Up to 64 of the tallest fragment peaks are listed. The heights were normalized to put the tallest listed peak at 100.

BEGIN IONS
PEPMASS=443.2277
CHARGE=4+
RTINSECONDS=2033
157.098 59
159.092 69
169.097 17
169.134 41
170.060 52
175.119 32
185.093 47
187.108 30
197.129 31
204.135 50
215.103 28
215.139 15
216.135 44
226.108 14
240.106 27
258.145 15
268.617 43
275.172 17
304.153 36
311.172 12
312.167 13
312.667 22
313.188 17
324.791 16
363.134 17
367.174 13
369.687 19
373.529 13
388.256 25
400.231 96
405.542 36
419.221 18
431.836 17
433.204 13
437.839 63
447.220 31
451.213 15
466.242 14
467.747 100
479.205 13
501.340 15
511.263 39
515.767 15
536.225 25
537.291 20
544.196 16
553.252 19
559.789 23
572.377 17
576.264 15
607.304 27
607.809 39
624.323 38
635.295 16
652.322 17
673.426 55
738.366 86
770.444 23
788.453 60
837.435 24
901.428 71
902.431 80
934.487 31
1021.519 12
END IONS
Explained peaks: 159.092 -> imm W | 175.119 -> y1 | 304.153 -> y5-17^2+ | 311.172 -> internal PVN | 312.167 -> y8^3+ | 312.667 -> y5^2+ | 367.174 -> internal ATHG | 369.687 -> y6^2+ | 373.529 -> y10^3+ | 400.231 -> y3 | 419.221 -> y7^2+ | 467.747 -> y8^2+ | 511.263 -> y9^2+ | 537.291 -> y4 | 553.252 -> b5 | 559.789 -> y10^2+ | 624.323 -> y5 | 652.322 -> b6 | 738.366 -> y6 | 837.435 -> y7 | 934.487 -> y8 | 1021.519 -> y9
Proposed peptide: WATHGVPSPVNSHPQR
Confidence: high
Other possibilities: n/a
Formula: C78H116N26O22
Mass error: +3.4 ppm
Cleavages seen: 10 of 15
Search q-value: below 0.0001
Protein match: Glutamine--fructose-6-phosphate aminotransferase [isomerizing] 1 isoform X1 (gfpt1, A0AC58G7W6)
Position in protein: 96-111
Species: Danio rerio

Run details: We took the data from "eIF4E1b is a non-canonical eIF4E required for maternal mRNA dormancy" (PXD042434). Derived from Danio rerio. Proteolytic enzyme: trypsin. The method of fragmentation was HCD.